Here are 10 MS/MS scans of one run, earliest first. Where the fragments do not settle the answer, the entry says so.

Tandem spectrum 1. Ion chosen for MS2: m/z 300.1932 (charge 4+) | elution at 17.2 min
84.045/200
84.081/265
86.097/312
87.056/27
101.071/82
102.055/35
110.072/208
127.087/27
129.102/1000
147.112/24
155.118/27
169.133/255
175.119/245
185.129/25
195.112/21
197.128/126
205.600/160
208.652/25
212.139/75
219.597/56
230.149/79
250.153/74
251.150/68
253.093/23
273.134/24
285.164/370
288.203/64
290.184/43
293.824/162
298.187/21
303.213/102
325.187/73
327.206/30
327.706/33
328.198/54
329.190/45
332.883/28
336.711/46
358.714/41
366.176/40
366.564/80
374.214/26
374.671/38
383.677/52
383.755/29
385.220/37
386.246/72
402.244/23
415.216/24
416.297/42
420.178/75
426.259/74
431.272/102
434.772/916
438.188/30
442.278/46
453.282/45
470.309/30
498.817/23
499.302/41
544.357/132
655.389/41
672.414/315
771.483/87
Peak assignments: imm. Q-NH3 at 84.045, imm. K-NH3 at 84.081, imm. L/I at 86.097, imm. Q at 101.071, y1 at 175.119, y7³⁺ at 290.184, y2 at 303.213, int. PVQ at 325.187, b6²⁺ at 327.206, b6²⁺ isotope at 327.706, y5-NH3²⁺ at 328.198, y8³⁺ at 332.883, y5²⁺ at 336.711, y9³⁺ at 366.564, y6²⁺ at 386.246, y7-NH3²⁺ at 426.259, y3 at 431.272, y7²⁺ at 434.772, int. KPVQ at 453.282, y8²⁺ at 498.817, y4 at 544.357, y5-NH3 at 655.389, y5 at 672.414, y6 at 771.483
Assignment: VTKPVQIQKR at M+1, confident, 99%

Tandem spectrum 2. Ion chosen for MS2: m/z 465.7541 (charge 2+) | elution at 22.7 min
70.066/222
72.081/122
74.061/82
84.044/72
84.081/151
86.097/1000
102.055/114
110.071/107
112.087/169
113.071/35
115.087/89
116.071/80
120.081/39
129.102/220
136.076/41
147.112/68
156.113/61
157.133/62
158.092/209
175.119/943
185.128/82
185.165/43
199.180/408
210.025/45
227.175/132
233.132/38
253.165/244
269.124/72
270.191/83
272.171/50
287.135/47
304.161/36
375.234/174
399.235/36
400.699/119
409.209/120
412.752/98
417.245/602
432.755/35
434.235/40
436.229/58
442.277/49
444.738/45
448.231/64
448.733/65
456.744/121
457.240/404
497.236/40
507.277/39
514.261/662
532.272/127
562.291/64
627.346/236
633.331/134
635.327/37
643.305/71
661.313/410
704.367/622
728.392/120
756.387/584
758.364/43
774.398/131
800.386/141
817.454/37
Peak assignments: imm. E-H2O at 84.044, imm. L/I at 86.097, imm. E at 102.055, imm. R-NH3 at 112.087, y1-NH3 at 158.092, y1 at 175.119, b2-NH3 at 253.165, b2 at 270.191, y2-NH3 at 287.135, y2 at 304.161, b3 at 399.235, y6-NH3²⁺ at 400.699, y6²⁺ at 409.209, y3 at 417.245, parent-H2O²⁺ at 456.744, parent-NH3²⁺ at 457.240, b4-NH3 at 497.236, b4 at 514.261, y4 at 532.272, b5 at 627.346, y5-H2O at 643.305, y5 at 661.313, a6 at 728.392, b6 at 756.387, y6-NH3 at 800.386
Assignment: LREDLER, fairly confident, 90%

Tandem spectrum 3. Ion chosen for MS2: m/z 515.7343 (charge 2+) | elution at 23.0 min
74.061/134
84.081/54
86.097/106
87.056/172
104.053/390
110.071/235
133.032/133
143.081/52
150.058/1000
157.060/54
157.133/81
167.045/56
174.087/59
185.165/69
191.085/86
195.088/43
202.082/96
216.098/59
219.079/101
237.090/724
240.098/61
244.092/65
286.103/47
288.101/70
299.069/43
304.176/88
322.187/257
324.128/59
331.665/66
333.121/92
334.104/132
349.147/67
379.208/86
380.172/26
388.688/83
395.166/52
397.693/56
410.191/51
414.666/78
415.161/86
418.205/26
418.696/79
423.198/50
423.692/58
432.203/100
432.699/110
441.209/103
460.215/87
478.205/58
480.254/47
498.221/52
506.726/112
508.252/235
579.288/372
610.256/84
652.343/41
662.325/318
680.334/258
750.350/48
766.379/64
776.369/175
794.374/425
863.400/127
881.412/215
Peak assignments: imm. T at 74.061, imm. L/I at 86.097, imm. N at 87.056, imm. M at 104.053, imm. H at 110.071, y1 at 150.058, a2 at 157.133, int. NS-CO at 174.087, int. HG at 195.088, int. NS at 202.082, int. TN at 216.098, y2-H2O at 219.079, y2 at 237.090, b3-H2O at 304.176, b3 at 322.187, int. HGE at 324.128, b7-H2O²⁺ at 331.665, y3-H2O at 333.121, y3-NH3 at 334.104, b4 at 379.208, b8-H2O²⁺ at 388.688, int. HGEA at 395.166, b8²⁺ at 397.693, y8-H2O²⁺ at 414.666, y8-NH3²⁺ at 415.161, b9-H2O²⁺ at 432.203, b9-NH3²⁺ at 432.699, b9²⁺ at 441.209, a5 at 480.254, parent-H2O²⁺ at 506.726, b5 at 508.252, b6 at 579.288, a7 at 652.343, b7-H2O at 662.325, b7 at 680.334, a8 at 766.379, b8-H2O at 776.369, b8 at 794.374, b9-H2O at 863.400, b9 at 881.412
Assignment: ALHGEATNSM, confident, 99%

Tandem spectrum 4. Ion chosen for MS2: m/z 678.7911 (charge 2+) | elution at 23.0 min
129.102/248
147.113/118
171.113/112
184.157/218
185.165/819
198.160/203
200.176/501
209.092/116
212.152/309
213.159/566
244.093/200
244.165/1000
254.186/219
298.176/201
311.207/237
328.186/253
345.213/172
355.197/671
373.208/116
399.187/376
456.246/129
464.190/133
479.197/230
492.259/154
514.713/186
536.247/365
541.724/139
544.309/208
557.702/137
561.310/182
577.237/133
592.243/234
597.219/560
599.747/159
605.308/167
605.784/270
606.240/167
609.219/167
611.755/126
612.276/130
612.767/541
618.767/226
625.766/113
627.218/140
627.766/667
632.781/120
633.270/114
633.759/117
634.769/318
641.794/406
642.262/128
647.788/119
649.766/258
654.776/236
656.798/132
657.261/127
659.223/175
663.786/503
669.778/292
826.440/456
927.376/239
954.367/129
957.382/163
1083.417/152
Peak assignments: no assignments
Assignment: no peptide assigned

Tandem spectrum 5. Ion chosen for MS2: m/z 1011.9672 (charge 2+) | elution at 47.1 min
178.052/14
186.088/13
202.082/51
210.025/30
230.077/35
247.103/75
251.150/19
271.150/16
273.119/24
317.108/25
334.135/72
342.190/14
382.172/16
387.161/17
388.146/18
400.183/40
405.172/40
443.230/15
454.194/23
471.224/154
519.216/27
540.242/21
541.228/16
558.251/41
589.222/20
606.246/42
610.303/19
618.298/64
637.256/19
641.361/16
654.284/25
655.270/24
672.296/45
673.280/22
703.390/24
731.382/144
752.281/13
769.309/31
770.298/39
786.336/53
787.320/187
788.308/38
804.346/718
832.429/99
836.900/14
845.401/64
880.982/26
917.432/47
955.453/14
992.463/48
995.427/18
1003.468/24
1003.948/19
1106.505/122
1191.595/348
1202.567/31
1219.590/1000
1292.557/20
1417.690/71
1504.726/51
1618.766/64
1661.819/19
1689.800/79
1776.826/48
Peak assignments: int. NA at 186.088, int. SN at 202.082, y2-NH3 at 230.077, y2 at 247.103, b2 at 271.150, int. SNA at 273.119, y3-NH3 at 317.108, y3 at 334.135, b3 at 342.190, y4-H2O at 387.161, y4-NH3 at 388.146, int. PTSN at 400.183, y4 at 405.172, b4 at 471.224, y5 at 519.216, int. PTSNAS at 558.251, y6-NH3 at 589.222, y6 at 606.246, b10²⁺ at 610.303, b5 at 618.298, a6 at 703.390, b6 at 731.382, y8-H2O at 786.336, y8-NH3 at 787.320, y8 at 804.346, b7 at 832.429, b15-NH3²⁺ at 836.900, b15²⁺ at 845.401, y9 at 917.432, b8 at 992.463, b9 at 1106.505, a10 at 1191.595, b10-NH3 at 1202.567, b10 at 1219.590, y12 at 1292.557, b12 at 1417.690, b13 at 1504.726, b14 at 1618.766, b15 at 1689.800, b16 at 1776.826
Assignment: RNAEFLTC[Carbamidomethyl]NIPTSNASNN, confident, 99%

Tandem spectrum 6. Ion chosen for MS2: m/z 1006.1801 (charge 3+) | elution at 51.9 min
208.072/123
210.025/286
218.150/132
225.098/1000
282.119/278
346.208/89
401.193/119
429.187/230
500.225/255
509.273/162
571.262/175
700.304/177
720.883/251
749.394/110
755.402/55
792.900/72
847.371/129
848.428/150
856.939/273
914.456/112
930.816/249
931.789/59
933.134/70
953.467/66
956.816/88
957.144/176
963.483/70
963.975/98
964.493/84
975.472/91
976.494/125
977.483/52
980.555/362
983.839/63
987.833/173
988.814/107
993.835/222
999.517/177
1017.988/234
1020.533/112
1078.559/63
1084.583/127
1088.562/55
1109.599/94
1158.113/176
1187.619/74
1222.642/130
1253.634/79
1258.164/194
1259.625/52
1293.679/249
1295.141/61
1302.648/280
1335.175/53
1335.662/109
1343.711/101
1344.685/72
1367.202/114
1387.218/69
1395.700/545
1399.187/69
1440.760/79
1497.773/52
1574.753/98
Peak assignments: y2 at 218.150, b2 at 225.098, b3 at 282.119, y3 at 346.208, a4 at 401.193, b4 at 429.187, b5 at 500.225, y4 at 509.273, b6 at 571.262, b7 at 700.304, y12²⁺ at 720.883, y13²⁺ at 749.394, y6 at 755.402, b8 at 847.371, y15-NH3²⁺ at 848.428, y15²⁺ at 856.939, y16²⁺ at 914.456, y25³⁺ at 930.816, b18²⁺ at 953.467, b9 at 975.472, y26³⁺ at 976.494, y8 at 980.555, parent-H2O³⁺ at 999.517, b19²⁺ at 1017.988, y18²⁺ at 1020.533, y19²⁺ at 1084.583, b10 at 1088.562, y9 at 1109.599, y20²⁺ at 1158.113, b11 at 1187.619, y21²⁺ at 1222.642, b23²⁺ at 1253.634, y22²⁺ at 1258.164, y23²⁺ at 1293.679, b12 at 1302.648, b24²⁺ at 1335.175, y11 at 1343.711, y24²⁺ at 1367.202, y25-NH3²⁺ at 1387.218, y25²⁺ at 1395.700, b25²⁺ at 1399.187, y12 at 1440.760, y13 at 1497.773, b15 at 1574.753
Assignment: SHGFAAEFKLVDQSGPPHEPKFVYQAK at M+2, confident, 99%

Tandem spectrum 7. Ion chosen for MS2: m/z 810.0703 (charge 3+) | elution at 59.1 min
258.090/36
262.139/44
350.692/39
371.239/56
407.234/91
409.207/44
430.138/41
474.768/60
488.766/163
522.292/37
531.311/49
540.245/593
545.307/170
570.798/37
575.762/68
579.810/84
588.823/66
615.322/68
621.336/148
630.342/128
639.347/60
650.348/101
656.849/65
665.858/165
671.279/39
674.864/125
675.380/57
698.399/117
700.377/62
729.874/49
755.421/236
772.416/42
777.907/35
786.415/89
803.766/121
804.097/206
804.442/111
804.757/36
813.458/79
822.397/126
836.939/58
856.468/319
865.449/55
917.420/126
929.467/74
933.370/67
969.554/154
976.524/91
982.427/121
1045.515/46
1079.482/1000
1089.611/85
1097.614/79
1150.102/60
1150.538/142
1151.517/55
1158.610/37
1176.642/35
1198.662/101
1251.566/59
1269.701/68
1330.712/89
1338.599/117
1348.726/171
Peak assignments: int. PC[Carbamidomethyl] at 258.090, y2 at 262.139, b6²⁺ at 350.692, b7²⁺ at 407.234, y3 at 409.207, int. PC[Carbamidomethyl]GD at 430.138, b8²⁺ at 488.766, y4 at 522.292, y10²⁺ at 540.245, b9²⁺ at 545.307, y11²⁺ at 575.762, b10²⁺ at 588.823, b11-H2O²⁺ at 630.342, b11²⁺ at 639.347, y6 at 650.348, b12-H2O²⁺ at 665.858, b12²⁺ at 674.864, b6 at 700.377, b7 at 813.458, y8 at 822.397, b8 at 976.524, y9 at 982.427, y10 at 1079.482, b9 at 1089.611, b10 at 1176.642, y12 at 1251.566, b12-H2O at 1330.712, y13 at 1338.599, b12 at 1348.726
Assignment: KTVSFHLYISTAPC[Carbamidomethyl]GDGALFDK at M+1, confident, 99%

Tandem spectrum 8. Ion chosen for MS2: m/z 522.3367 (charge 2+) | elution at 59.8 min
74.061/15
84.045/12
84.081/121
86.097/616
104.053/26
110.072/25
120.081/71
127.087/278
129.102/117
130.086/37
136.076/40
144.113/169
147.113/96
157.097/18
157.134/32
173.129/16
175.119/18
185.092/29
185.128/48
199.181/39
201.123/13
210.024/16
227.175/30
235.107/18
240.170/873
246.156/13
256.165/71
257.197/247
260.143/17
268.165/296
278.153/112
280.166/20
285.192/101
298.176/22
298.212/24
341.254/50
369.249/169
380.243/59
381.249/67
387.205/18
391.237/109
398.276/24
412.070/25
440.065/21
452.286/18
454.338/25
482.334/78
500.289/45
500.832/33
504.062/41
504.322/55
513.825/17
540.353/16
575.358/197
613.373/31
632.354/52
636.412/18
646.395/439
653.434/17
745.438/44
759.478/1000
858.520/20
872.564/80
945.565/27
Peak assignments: imm. K-NH3 at 84.081, imm. L/I at 86.097, imm. M at 104.053, y1-H2O at 129.102, y1-NH3 at 130.086, a1 at 144.113, y1 at 147.113, int. LA-CO at 157.134, int. LA at 185.128, int. IL-CO at 199.181, int. IL at 227.175, int. LAA at 256.165, a2 at 257.197, y2-H2O at 260.143, b2-NH3 at 268.165, y2 at 278.153, b2 at 285.192, int. ILA at 298.212, int. ILAA at 369.249, y7²⁺ at 380.243, b3-NH3 at 381.249, y3 at 391.237, b3 at 398.276, b4-NH3 at 452.286, y4 at 504.322, parent-NH3²⁺ at 513.825, b5 at 540.353, y5 at 575.358, b6-NH3 at 636.412, y6 at 646.395, b6 at 653.434, y7 at 759.478, y8 at 872.564
Assignment: K[Carbamyl]ILAAIIMK, fairly confident, 85%

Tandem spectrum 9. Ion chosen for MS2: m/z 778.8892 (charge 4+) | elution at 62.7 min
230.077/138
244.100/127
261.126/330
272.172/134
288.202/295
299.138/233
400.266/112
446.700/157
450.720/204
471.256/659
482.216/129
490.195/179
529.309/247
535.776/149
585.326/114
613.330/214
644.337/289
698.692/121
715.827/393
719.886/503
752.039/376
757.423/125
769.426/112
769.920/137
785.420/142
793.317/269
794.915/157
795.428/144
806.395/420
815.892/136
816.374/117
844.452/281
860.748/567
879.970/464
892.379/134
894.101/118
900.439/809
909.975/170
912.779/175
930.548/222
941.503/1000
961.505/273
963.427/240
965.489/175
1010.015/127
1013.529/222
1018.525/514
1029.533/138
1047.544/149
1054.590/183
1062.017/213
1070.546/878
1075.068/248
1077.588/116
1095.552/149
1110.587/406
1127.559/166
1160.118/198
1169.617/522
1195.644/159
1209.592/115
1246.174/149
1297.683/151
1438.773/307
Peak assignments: int. ND at 230.077, b2 at 261.126, y2 at 272.172, y3 at 400.266, y8²⁺ at 471.256, b4 at 490.195, y4 at 529.309, y5 at 644.337, y6 at 757.423, b7 at 793.317, y13²⁺ at 794.915, y7 at 844.452, y15²⁺ at 879.970, y8 at 941.503, y16²⁺ at 961.505, b9 at 963.427, y17-NH3²⁺ at 1010.015, y17²⁺ at 1018.525, y9 at 1054.590, y18²⁺ at 1075.068, y19²⁺ at 1110.587, y20²⁺ at 1160.118, y10 at 1169.617, y21²⁺ at 1195.644, y22²⁺ at 1246.174, y11 at 1297.683
Assignment: LM[Oxidation]NDMTAVALNYGIYKQDLPSLDEKPR at M+1, confident, 99%

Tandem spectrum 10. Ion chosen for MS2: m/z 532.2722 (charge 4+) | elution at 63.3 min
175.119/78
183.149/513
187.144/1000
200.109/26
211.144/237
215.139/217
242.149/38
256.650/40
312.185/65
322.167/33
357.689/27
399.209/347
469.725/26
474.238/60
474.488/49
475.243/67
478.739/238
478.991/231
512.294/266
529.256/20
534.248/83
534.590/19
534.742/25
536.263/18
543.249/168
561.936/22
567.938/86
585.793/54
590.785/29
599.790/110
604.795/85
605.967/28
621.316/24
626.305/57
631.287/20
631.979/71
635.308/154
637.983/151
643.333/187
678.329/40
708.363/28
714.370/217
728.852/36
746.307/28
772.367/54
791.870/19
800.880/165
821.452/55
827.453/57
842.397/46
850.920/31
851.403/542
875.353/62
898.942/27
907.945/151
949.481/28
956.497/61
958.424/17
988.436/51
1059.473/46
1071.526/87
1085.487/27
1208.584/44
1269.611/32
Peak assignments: y1 at 175.119, int. LP-CO at 183.149, a2 at 187.144, y3²⁺ at 200.109, int. LP at 211.144, b2 at 215.139, y4²⁺ at 256.650, y5²⁺ at 322.167, y6²⁺ at 357.689, y3 at 399.209, y17⁴⁺ at 478.739, y17⁴⁺ isotope at 478.991, y4 at 512.294, y9²⁺ at 536.263, y15³⁺ at 567.938, b11²⁺ at 585.793, y10²⁺ at 604.795, y5-NH3 at 626.305, y17³⁺ at 637.983, y5 at 643.333, y11²⁺ at 678.329, y6 at 714.370, y12²⁺ at 728.852, y13²⁺ at 772.367, y14-H2O²⁺ at 791.870, y14²⁺ at 800.880, y7 at 827.453, y15-H2O²⁺ at 842.397, y15²⁺ at 851.403, b17-H2O²⁺ at 898.942, b17²⁺ at 907.945, y8 at 956.497, y9 at 1071.526, y10 at 1208.584
Assignment: TLPLTGSTFHDQ[Deamidated]IAMLSHR, confident, 99%

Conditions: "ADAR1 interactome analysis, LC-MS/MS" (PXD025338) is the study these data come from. Taxonomy: Homo sapiens. Transduced HEK-293T cells lysed in 1% NP-40; anti-FLAG or anti-MYC immunoprecipitation, urea wash and 8 M urea elution; LC-MS/MS on Q Exactive, searched as human isoforms database. Proteins were proteolysed with trypsin. Fragmentation was carried out by HCD, with Q Exactive as the instrument.